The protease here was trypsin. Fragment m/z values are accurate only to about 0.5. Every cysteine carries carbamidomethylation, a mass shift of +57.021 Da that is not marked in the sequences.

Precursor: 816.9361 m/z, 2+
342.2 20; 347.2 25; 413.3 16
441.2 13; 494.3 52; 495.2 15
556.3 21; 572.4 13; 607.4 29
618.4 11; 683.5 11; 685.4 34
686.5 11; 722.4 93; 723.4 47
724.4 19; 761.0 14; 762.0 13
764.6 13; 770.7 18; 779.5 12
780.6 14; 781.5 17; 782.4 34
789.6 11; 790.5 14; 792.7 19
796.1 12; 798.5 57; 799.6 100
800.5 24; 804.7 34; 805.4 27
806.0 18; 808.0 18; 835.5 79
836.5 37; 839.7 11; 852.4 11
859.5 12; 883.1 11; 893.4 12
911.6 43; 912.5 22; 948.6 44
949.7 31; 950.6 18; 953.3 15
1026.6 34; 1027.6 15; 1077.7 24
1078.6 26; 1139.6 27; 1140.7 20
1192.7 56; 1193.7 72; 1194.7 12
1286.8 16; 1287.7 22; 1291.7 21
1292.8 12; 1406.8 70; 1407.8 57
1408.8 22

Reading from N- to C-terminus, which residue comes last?
That is lysine (K).

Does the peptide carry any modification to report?
No, there is none to report.

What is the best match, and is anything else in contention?
ILDVDELLDLFEAK
ID confidence: 99%

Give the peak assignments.
347.2 y3+; 494.3 y4+; 607.4 y5+; 722.4 y6+; 835.5 y7+; 948.6 y8+; 1077.7 y9+; 1192.7 y10+; 1291.7 y11+; 1406.8 y12+; 342.2 b3+; 441.2 b4+; 556.3 b5+; 685.4 b6+; 798.5 b7+; 911.6 b8+; 1026.6 b9+; 1139.6 b10+; 1286.8 b11+; 780.6 b7-H2O+; 413.3 a4+; 808.0 precursor-H2O++; 495.2 y4+ isotope; 686.5 b6+ isotope; 723.4 y6+ isotope; 836.5 y7+ isotope; 912.5 b8+ isotope; 949.7 y8+ isotope; 1027.6 b9+ isotope; 1140.7 b10+ isotope; 1292.8 y11+ isotope; 1407.8 y12+ isotope

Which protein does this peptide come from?
CP-type G domain-containing protein (CHLRE_16g680944v5, A0A2K3CU15), residues 318 to 331.

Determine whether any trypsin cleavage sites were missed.
The peptide contains none.